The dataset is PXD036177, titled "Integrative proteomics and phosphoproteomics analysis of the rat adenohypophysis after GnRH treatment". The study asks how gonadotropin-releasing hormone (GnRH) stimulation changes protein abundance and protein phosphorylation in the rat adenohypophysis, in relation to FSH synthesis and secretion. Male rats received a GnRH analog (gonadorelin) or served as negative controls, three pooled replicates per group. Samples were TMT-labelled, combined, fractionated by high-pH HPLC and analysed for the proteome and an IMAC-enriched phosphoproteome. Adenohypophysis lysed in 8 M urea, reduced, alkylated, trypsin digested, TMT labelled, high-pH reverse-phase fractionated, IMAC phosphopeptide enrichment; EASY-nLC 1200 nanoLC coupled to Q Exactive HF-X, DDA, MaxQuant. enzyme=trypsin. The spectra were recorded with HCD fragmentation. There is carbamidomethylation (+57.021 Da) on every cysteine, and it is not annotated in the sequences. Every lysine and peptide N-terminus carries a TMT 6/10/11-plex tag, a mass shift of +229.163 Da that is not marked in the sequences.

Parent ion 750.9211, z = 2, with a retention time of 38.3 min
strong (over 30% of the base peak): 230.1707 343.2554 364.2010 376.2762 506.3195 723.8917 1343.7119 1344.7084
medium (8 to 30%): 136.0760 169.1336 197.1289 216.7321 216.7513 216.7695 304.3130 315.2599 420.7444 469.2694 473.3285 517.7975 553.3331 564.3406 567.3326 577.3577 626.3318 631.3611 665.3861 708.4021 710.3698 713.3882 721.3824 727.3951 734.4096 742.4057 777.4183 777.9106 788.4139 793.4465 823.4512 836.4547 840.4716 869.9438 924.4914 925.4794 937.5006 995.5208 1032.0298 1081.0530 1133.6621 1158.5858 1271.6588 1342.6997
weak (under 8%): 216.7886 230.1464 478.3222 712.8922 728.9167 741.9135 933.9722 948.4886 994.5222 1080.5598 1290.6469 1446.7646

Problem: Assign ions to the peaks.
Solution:
| m/z | ion |
|---|---|
| 376.2762 | y1 |
| 564.3406 | y3 |
| 665.3861 | y4 |
| 793.4465 | y5 |
| 924.4914 | y6 |
| 995.5208 | y7 |
| 1158.5858 | y8 |
| 343.2554 | b1 |
| 506.3195 | b2 |
| 577.3577 | b3 |
| 708.4021 | b4 |
| 836.4547 | b5 |
| 937.5006 | b6 |
| 994.5222 | b7 |
| 315.2599 | a1 |
| 478.3222 | a2 |
| 741.9135 | precursor-H2O²⁺ |
| 742.4057 | precursor-NH3²⁺ |
| 136.0760 | Y immonium |
| 230.1707 | intact tag |

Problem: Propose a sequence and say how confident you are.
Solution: LYAMQTGMK
Estimated confidence: near certain, 99%

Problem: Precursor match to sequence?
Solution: The error is +2.0 ppm relative to the theoretical m/z of 750.9196.